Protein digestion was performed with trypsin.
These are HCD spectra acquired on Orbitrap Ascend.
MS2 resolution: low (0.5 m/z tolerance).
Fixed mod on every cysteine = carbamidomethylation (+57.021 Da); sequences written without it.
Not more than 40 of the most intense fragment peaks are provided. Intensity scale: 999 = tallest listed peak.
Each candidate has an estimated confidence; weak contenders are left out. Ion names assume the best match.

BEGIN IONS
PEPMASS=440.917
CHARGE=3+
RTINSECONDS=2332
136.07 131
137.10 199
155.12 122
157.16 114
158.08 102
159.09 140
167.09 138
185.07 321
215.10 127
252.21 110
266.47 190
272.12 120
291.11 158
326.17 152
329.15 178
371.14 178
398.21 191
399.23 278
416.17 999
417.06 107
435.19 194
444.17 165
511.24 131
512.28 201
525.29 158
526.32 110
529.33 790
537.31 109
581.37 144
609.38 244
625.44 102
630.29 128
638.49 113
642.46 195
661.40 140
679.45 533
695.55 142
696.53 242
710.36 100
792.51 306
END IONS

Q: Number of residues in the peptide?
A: A total of 13 residues.

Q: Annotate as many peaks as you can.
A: 185.07 y1 +R[Label:13C(6)15N(4)]; 272.12 y2 +S; 329.15 y3 +G; 416.17 y4 +S; 529.33 y5 +L; 642.46 y6 +L; 679.45 b7; 792.51 b8 +L; 525.29 b11++ +LSG; 167.09 y1-H2O; 398.21 y4-H2O; 399.23 y4-NH3; 511.24 y5-H2O; 661.40 b7-H2O; 444.17 y8++ or b9-H2O++; 417.06 y4 iso1

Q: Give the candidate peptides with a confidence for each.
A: SGK[Label:13C(6)15N(2)]PGPFLLSGSR[Label:13C(6)15N(4)] (confidence 99%)

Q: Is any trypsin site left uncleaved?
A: Missed sites: 0.

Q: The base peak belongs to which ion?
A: The ion y4 gives the peak at m/z 416.17; it corresponds to the last 4 residues (SGSR), charge 1+.

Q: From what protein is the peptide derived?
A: Platelet-activating factor acetylhydrolase IB subunit beta (PAFAH1B1, P43034), residues 304 to 316.

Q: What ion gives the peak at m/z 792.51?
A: The peak at m/z 792.51 is the ion b8, which here means the first 8 residues (SGKPGPFL), charge 1+.